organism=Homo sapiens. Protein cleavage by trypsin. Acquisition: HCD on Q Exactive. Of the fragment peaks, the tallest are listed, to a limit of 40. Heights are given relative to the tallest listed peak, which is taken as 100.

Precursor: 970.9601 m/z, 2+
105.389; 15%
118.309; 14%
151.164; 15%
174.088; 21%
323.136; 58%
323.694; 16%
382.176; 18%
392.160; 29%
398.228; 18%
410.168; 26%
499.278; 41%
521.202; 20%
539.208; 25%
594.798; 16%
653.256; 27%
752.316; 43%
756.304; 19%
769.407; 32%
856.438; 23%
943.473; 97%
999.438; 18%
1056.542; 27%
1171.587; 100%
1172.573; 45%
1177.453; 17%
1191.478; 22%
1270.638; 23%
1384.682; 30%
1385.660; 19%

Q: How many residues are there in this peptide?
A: Peptide length = 19 residues.

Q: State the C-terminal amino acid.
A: K (lysine).

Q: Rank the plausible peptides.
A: EPNSENVDISSGGGVTGWK[+8.0142]
Confidence in the match: almost certain
Other contenders: none close

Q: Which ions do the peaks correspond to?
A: 323.136 is b(3)-H2O | 398.228 is y(3) | 410.168 is b(4)-H2O | 499.278 is y(4) | 539.208 is b(5)-H2O | 653.256 is b(6)-H2O | 752.316 is b(7)-H2O | 769.407 is y(8) | 856.438 is y(9) | 943.473 is y(10) | 1056.542 is y(11) | 1171.587 is y(12) | 1270.638 is y(13) | 1384.682 is y(14)

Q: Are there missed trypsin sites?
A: There are none.